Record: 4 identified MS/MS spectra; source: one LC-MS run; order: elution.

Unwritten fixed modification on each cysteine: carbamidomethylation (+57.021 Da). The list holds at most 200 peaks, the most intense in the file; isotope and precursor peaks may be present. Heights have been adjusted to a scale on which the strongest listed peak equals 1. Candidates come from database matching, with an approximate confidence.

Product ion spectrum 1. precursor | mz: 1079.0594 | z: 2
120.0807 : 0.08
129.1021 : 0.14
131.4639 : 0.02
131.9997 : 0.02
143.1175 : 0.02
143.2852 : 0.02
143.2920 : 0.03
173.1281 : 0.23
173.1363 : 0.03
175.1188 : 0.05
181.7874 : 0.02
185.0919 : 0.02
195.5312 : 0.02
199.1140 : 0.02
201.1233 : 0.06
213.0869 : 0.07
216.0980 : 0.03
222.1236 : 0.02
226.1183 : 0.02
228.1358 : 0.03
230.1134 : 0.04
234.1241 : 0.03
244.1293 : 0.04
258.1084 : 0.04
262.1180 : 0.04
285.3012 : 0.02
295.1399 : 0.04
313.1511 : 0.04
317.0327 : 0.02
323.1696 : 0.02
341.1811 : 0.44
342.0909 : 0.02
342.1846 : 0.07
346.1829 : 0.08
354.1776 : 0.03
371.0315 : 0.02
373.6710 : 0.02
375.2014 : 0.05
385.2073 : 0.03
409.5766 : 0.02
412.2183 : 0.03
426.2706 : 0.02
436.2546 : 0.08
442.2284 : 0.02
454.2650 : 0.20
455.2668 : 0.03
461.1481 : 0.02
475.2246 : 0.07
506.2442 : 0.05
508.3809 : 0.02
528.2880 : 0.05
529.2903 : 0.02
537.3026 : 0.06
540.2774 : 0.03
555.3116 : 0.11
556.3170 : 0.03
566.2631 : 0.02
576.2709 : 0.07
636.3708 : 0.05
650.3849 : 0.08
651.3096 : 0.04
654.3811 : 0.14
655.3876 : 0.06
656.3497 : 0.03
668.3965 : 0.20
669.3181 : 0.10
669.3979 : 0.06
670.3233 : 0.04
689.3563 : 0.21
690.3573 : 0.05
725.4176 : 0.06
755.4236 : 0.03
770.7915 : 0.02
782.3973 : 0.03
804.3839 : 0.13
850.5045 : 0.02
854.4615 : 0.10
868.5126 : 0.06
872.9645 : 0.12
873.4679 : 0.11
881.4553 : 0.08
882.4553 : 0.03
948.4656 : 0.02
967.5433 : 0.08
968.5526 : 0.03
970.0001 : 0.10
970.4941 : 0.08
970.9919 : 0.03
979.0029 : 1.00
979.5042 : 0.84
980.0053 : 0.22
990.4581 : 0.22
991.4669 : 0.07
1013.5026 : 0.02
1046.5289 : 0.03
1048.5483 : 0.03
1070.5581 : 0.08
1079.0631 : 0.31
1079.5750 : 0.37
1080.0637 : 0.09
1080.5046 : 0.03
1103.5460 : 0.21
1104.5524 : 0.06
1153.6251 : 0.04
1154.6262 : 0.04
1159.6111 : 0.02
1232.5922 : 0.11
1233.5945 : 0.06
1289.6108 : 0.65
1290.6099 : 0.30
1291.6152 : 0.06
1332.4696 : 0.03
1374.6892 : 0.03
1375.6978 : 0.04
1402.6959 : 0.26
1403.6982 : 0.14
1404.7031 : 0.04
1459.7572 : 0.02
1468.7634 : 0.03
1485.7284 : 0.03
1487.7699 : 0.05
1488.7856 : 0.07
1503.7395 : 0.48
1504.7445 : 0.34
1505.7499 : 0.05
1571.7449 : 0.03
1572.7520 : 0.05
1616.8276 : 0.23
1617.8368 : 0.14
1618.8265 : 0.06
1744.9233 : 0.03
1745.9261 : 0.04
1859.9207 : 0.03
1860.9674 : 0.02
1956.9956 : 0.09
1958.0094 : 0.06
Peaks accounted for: y(1) at 175.1188, y(3) at 346.1829, y(4) at 475.2246, y(5) at 576.2709, y(6) at 689.3563, y(7) at 804.3839, y(8) at 990.4581, y(9) at 1103.5460, y(10) at 1232.5922, y(11) at 1289.6108, y(12) at 1402.6959, y(13) at 1503.7395, y(14) at 1616.8276, y(15) at 1744.9233, y(15)(2+) at 872.9645, y(17) at 1956.9956, y(17)(2+) at 979.0029, b(2) at 201.1233, b(6) at 654.3811, b(7) at 755.4236, b(8) at 868.5126, b(13) at 1468.7634, y(13)-H2O at 1485.7284, y(17)-H2O(2+) at 970.0001, b(6)-H2O at 636.3708, b(8)-H2O at 850.5045, b(9)-H2O(2+) at 454.2650, a(2) at 173.1281, prec-NH3(2+) at 1070.5581, prec(2+) at 1079.0631, internal PD-CO at 185.0919, internal PD at 213.0869, internal DK at 244.1293, internal PDK at 341.1811, internal PDKLT at 555.3116, internal PDKLTL at 668.3965, internal PDK 13C at 342.1846, internal PDKLT 13C at 556.3170, b(6) 13C at 655.3876, internal PDKLTL 13C at 669.3979, y(6) 13C at 690.3573, y(15)(2+) 13C at 873.4679, y(17)-H2O(2+) 13C at 970.4941, y(17)-H2O(2+) 13C2 at 970.9919, y(17)(2+) 13C at 979.5042, y(17)(2+) 13C2 at 980.0053, y(8) 13C at 991.4669, y(9) 13C at 1104.5524, y(10) 13C at 1233.5945, y(11) 13C at 1290.6099, y(11) 13C2 at 1291.6152, y(12) 13C at 1403.6982, y(12) 13C2 at 1404.7031, y(13) 13C at 1504.7445, y(13) 13C2 at 1505.7499, y(14) 13C at 1617.8368, y(14) 13C2 at 1618.8265, y(15) 13C at 1745.9261, y(17) 13C at 1958.0094
Suggested sequence: TVPDKLTLGELWDLTEGNR [very strong]
PTMs: none
Error: -3.3 ppm

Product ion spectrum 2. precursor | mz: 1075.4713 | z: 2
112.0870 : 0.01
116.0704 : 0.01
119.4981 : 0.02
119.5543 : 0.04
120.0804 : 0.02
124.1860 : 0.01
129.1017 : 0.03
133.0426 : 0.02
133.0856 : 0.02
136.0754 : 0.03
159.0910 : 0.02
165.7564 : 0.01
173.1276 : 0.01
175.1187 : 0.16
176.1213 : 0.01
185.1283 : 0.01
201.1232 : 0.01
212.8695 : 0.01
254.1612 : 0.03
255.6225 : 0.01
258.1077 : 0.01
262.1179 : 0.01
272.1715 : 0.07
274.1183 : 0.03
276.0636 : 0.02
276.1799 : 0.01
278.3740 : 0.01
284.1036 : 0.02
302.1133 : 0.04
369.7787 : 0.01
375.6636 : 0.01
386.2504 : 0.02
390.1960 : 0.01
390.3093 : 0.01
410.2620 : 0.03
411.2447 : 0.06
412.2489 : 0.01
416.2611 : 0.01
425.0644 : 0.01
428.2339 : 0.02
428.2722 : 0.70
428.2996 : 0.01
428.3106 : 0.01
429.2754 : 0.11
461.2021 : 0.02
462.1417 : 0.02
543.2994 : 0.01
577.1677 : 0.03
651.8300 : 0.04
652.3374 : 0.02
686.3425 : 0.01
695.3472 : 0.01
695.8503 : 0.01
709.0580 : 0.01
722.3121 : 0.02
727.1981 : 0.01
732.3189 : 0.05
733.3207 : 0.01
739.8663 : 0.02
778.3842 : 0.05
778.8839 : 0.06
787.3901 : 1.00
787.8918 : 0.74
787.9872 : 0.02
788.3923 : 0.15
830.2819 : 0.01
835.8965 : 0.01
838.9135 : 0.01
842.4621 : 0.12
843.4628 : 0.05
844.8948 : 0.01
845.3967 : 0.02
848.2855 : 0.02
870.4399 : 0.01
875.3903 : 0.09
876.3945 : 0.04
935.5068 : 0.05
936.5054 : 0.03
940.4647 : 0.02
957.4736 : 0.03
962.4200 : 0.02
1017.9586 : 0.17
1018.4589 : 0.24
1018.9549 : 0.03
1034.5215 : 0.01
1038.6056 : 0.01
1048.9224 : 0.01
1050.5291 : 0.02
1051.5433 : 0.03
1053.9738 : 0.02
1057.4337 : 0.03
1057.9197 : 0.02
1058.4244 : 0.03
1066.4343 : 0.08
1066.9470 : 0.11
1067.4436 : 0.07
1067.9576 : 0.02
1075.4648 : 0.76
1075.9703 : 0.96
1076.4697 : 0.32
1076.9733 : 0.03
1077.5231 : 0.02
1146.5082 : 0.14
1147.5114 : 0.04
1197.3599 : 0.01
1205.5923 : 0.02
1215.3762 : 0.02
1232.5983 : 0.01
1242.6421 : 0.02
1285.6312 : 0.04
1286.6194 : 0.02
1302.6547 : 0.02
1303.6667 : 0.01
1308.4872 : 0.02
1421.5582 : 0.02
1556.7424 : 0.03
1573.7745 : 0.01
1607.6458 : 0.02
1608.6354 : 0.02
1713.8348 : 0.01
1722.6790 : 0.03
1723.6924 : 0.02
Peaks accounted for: y(1) at 175.1187, y(3) at 428.2722, y(4) at 543.2994, y(6) at 842.4621, y(10) at 1302.6547, y(10)(2+) at 651.8300, y(11)(2+) at 695.3472, y(13) at 1573.7745, y(13)(2+) at 787.3901, y(16)(2+) at 1017.9586, b(2) at 302.1133, b(3) at 462.1417, b(4) at 577.1677, b(7) at 848.2855, b(11) at 1308.4872, b(12) at 1421.5582, b(13) at 1607.6458, b(14) at 1722.6790, y(3)-H2O at 410.2620, y(3)-NH3 at 411.2447, y(7)-NH3 at 940.4647, y(10)-NH3 at 1285.6312, y(11)-H2O(2+) at 686.3425, y(13)-NH3 at 1556.7424, y(13)-H2O(2+) at 778.3842, y(13)-NH3(2+) at 778.8839, y(14)-H2O(2+) at 835.8965, b(2)-H2O at 284.1036, b(7)-H2O at 830.2819, a(2) at 274.1183, prec(2+) at 1075.4648, internal PR at 254.1612, internal CD at 276.0636, internal PFTD at 461.2021, imm(R-NH3) at 112.0870, imm(F) at 120.0804, imm(C(cam)) at 133.0426, imm(W) at 159.0910, y(1) 13C at 176.1213, y(3)-NH3 13C at 412.2489, y(3) 13C at 429.2754, y(10)(2+) 13C at 652.3374, y(11)(2+) 13C at 695.8503, y(13)(2+) 13C at 787.8918, y(13)(2+) 13C2 at 788.3923, y(6) 13C at 843.4628, y(16)(2+) 13C at 1018.4589, y(16)(2+) 13C2 at 1018.9549, prec(2+) 13C at 1075.9703, prec(2+) 13C2 at 1076.4697, prec(2+) 13C3 at 1076.9733, y(10) 13C at 1303.6667, b(13) 13C at 1608.6354, b(14) 13C at 1723.6924
Suggested sequence: DWCDPSSPFTDLWDPRR [very strong]
PTMs: only the fixed ones
Error: -2.0 ppm
Source protein: Seed maturation protein PM31 (PM31, Q9XET1)
Position in protein: 15-31

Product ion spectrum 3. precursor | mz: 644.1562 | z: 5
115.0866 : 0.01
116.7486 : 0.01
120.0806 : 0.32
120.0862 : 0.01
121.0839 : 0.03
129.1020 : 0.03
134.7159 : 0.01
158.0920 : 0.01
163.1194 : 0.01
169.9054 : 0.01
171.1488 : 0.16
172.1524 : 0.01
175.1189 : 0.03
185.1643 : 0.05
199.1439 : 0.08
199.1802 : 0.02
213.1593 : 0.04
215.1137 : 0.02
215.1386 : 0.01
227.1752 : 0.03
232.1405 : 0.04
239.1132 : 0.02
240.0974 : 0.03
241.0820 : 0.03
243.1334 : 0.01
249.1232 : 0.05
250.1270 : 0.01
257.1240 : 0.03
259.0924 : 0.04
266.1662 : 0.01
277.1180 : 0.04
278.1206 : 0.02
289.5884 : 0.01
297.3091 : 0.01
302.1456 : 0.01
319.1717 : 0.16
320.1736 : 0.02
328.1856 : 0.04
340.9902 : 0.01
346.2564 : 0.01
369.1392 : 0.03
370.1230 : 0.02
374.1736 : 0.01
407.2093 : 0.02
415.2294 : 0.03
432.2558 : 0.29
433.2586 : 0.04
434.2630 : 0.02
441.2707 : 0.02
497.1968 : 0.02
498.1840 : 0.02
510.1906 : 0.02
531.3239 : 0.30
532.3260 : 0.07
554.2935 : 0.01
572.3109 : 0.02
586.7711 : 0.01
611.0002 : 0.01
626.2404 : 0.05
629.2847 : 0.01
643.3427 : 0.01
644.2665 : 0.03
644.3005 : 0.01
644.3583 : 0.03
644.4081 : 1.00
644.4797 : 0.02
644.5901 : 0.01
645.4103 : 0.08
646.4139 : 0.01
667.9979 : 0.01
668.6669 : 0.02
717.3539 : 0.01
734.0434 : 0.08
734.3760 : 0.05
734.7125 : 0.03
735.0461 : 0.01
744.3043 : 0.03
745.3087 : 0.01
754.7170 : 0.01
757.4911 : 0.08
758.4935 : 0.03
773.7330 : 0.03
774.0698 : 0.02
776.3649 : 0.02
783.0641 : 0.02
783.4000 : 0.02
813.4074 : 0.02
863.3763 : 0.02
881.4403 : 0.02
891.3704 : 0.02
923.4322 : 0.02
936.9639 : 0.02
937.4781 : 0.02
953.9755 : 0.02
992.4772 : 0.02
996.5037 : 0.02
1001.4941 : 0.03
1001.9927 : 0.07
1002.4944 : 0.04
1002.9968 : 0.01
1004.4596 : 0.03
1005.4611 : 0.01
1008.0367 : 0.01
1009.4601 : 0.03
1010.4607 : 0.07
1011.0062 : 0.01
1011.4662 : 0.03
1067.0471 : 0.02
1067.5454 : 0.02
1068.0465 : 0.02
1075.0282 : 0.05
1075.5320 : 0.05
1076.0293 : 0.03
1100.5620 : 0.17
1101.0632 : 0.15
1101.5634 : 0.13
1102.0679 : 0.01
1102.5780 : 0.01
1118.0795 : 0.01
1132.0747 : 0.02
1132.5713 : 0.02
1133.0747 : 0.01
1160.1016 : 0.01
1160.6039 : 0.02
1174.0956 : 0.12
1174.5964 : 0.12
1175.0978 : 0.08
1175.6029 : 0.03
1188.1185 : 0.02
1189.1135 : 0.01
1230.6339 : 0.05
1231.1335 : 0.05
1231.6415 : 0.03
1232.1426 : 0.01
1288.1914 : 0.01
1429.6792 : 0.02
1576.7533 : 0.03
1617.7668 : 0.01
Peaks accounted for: y(1) at 175.1189, y(2) at 232.1405, y(3) at 319.1717, y(4) at 432.2558, y(5) at 531.3239, y(5)(2+) at 266.1662, y(7) at 757.4911, b(2) at 199.1439, b(3) at 328.1856, b(4) at 441.2707, b(5) at 572.3109, b(20)(2+) at 1100.5620, b(20)(3+) at 734.0434, b(21)(2+) at 1174.0956, b(21)(3+) at 783.0641, b(22)(2+) at 1230.6339, y(1)-NH3 at 158.0920, y(2)-NH3 at 215.1137, y(3)-NH3 at 302.1456, y(4)-NH3 at 415.2294, a(2) at 171.1488, internal LV-CO at 185.1643, internal LL-CO at 199.1802, internal LV at 213.1593, internal TL at 215.1386, internal LL at 227.1752, internal EL at 243.1334, internal ELM at 374.1736, imm(F) at 120.0806, imm(F) 13C at 121.0839, a(2) 13C at 172.1524, y(3) 13C at 320.1736, y(4) 13C at 433.2586, y(4) 13C2 at 434.2630, y(5) 13C at 532.3260, b(20)(3+) 13C at 734.3760, b(20)(3+) 13C2 at 734.7125, b(20)(3+) 13C3 at 735.0461, y(7) 13C at 758.4935, b(21)(3+) 13C at 783.4000, b(20)(2+) 13C at 1101.0632, b(20)(2+) 13C2 at 1101.5634, b(20)(2+) 13C3 at 1102.0679, b(21)(2+) 13C at 1174.5964, b(21)(2+) 13C2 at 1175.0978, b(21)(2+) 13C3 at 1175.6029, b(22)(2+) 13C at 1231.1335, b(22)(2+) 13C2 at 1231.6415, b(22)(2+) 13C3 at 1232.1426
Suggested sequence: VVELMAKPNTLFLPHHADADFLLLVLSGR [strong]
PTMs: none
Error: -2.6 ppm
Source protein: Cupin type-1 domain-containing protein (GLYMA_10G246500, A0A0R0HYM3)
Position in protein: 232-260

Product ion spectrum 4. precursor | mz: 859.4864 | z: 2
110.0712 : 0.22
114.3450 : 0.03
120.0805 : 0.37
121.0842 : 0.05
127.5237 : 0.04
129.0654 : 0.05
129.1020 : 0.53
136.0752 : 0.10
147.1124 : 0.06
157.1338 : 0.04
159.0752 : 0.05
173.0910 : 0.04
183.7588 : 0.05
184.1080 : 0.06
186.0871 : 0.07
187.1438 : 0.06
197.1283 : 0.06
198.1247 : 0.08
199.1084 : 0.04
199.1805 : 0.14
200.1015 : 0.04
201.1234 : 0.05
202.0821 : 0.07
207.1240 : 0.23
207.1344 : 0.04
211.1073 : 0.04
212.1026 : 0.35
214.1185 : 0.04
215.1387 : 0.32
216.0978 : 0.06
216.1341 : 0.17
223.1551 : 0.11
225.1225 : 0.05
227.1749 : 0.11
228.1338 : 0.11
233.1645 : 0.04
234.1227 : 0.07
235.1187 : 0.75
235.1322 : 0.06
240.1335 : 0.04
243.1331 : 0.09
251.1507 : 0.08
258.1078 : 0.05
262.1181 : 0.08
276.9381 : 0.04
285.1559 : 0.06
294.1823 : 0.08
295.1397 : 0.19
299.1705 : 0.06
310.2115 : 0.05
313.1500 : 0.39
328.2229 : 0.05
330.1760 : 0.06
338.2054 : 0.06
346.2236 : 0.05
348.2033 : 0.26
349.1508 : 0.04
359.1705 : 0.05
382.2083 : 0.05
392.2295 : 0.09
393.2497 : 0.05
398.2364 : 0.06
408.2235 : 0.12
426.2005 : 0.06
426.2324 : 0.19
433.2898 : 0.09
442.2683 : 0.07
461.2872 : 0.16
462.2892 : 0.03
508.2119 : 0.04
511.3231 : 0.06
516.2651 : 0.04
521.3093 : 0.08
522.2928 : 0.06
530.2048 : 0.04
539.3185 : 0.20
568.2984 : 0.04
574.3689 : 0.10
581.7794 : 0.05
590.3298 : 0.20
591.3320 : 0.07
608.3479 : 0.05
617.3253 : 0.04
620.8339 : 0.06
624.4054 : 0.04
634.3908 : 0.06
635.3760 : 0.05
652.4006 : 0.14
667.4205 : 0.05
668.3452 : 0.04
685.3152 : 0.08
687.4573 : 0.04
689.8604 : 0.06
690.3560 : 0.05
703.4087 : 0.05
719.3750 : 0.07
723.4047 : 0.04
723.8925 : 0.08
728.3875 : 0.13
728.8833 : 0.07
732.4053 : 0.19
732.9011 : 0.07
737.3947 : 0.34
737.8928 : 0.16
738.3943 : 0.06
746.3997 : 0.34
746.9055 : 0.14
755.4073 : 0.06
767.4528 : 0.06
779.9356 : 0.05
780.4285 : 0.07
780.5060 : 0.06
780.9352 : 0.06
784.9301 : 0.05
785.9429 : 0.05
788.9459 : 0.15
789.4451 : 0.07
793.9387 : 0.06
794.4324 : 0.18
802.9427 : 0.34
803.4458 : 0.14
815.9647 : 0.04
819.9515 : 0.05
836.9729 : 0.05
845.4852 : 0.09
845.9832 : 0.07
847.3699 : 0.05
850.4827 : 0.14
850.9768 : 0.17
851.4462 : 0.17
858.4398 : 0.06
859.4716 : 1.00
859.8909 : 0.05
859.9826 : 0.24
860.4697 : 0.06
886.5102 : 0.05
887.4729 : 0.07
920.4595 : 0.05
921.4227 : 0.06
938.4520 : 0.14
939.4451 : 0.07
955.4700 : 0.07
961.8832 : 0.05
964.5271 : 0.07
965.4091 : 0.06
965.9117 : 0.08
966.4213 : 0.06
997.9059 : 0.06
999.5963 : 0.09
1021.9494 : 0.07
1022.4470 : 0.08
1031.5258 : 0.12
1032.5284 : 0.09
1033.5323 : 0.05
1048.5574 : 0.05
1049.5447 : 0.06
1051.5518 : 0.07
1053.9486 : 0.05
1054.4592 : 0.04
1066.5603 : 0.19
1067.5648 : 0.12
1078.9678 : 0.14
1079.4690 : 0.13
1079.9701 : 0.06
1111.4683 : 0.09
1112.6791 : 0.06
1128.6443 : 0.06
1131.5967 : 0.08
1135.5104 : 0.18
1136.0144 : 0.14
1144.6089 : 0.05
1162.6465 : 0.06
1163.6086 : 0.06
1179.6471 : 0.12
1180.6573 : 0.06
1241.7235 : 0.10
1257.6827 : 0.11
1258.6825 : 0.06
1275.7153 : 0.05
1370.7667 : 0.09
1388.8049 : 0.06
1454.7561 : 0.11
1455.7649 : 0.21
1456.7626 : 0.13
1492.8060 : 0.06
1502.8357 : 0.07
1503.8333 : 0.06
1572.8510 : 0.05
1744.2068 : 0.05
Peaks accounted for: y(6) at 887.4729, y(8) at 1031.5258, y(8)(2+) at 516.2651, y(9) at 1144.6089, y(10) at 1257.6827, y(11) at 1370.7667, b(2) at 251.1507, b(3) at 348.2033, b(4) at 461.2872, b(5) at 574.3689, b(6) at 687.4573, y(10)-NH3(2+) at 620.8339, a(2) at 223.1551, a(4) at 433.2898, prec-H2O(2+) at 850.4827, prec-NH3(2+) at 850.9768, imm(H) at 110.0712, b(4) 13C at 462.2892, y(8) 13C at 1032.5284, y(8) 13C2 at 1033.5323, y(10) 13C at 1258.6825
Suggested sequence: HLPLILGSPRLWCR [strong]
PTMs: only the fixed ones
Error: -1.6 ppm
Source protein: Conserved oligomeric Golgi complex subunit 1 (DARMORV10_C03P08900.1, A0A816I697)
Position in protein: 616-629

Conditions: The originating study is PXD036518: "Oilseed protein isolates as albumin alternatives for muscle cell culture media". Recorded for this sample: organism: Glycine max; material: soybean protein isolate; extract: alkaline extraction, acid precipitation, soluble at pH 7.2, ultrafiltration 3 kDa. enzyme=trypsin. MS instrument: Orbitrap Exploris 480 | fragmentation: HCD.